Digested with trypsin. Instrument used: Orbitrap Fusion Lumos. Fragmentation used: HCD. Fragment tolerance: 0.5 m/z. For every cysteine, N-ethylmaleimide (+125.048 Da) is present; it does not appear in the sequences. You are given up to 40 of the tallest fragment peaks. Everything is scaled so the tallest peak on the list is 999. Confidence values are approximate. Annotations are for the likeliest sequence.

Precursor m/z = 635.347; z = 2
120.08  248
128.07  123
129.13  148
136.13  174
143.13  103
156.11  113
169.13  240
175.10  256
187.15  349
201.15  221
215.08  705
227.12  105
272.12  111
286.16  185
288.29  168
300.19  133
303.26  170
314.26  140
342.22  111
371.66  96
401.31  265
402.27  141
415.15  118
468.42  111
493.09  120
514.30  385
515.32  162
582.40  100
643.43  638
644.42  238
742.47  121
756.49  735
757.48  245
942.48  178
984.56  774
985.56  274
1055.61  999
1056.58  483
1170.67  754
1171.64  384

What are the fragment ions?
{"175.10": "y1", "288.29": "y2", "401.31": "y3", "643.43": "y5", "756.49": "y6", "984.56": "y7", "493.09": "y7++", "1055.61": "y8", "1170.67": "y9", "215.08": "b2", "286.16": "b3", "187.15": "a2", "514.30": "y4 or b4", "644.42": "y5 isotope", "757.48": "y6 isotope", "985.56": "y7 isotope", "1056.58": "y8 isotope", "1171.64": "y9 isotope"}

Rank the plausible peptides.
VDACLELLIR [0.99]

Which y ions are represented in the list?
y1, y2, y3, y5, y6, y7, y8 and y9.

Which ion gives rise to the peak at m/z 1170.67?
m/z 1170.67 is y9: the last 9 residues (DACLELLIR), charge 1+.

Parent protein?
Coatomer subunit beta' (COPB2, P35606, Homo sapiens), residues 738 to 747.